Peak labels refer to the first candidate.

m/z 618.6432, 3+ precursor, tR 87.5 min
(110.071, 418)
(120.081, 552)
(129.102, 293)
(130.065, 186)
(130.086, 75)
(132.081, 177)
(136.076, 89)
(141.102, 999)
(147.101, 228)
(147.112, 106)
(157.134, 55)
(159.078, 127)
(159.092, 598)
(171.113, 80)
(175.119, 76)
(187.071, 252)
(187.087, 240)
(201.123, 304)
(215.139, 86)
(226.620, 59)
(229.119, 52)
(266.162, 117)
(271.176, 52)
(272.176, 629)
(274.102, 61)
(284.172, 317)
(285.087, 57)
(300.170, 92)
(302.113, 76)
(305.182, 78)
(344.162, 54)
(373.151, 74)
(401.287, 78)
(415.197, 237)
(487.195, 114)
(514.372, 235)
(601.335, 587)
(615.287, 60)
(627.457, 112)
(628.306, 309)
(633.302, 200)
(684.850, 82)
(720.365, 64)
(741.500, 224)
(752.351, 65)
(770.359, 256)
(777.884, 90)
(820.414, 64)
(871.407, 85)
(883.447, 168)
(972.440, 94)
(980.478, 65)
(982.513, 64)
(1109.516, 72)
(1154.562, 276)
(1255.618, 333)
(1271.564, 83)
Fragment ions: 147.11 -> y1 +K, 284.17 -> y2 +H, 633.30 -> y5 +SFD, 770.36 -> y6 +H, 883.45 -> y7 +L, 982.51 -> y8 +V, 1154.56 -> y10 +GD, 1255.62 -> y11 +T, 628.31 -> y11^2, 684.85 -> y12^2 +L, 720.37 -> y13^2 +A, 777.88 -> y14^2 +D, 300.17 -> b2 +LW, 415.20 -> b3 +D, 129.10 -> y1-H2O, 130.09 -> y1-NH3, 266.16 -> y2-H2O, 615.29 -> y5-H2O, 752.35 -> y6-H2O, 272.18 -> a2, 159.08 -> int. TG, 187.07 -> int. DA, 215.14 -> int. LT, 274.10 -> int. TGD, 302.11 -> int. WD, 373.15 -> int. WDA, 487.20 -> int. HSFD, 110.07 -> imm H, 120.08 -> imm F, 159.09 -> imm W
Possible sequences:
1) LWDALTGDVLHSFDHK, 0.99
Chemical formula: C85H124N22O25; Calculated monoisotopic mass: 1852.9108 Da; Mass error: -1.6 ppm; Share of listed intensity explained: 58%; Cleavages seen: 11 of 15; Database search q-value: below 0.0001; Order taken from the database: L1-W2, G7-D8, S12-D14
Likely interfering peptide: DIQKADQEWNIILLR (3+), giving 175.12 -> y1, 229.12 -> b2, 401.29 -> y3, 514.37 -> y4, 627.46 -> y5, 741.50 -> y6

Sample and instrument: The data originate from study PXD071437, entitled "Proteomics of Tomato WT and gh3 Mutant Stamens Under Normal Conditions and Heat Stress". Source organism: Solanum lycopersicum. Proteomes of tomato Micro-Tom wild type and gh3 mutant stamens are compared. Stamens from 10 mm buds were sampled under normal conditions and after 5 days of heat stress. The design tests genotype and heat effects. The sample: strain: Micro-Tom; material: stamens from 10 mm floral buds. enzyme=trypsin. Which instrument? Q Exactive.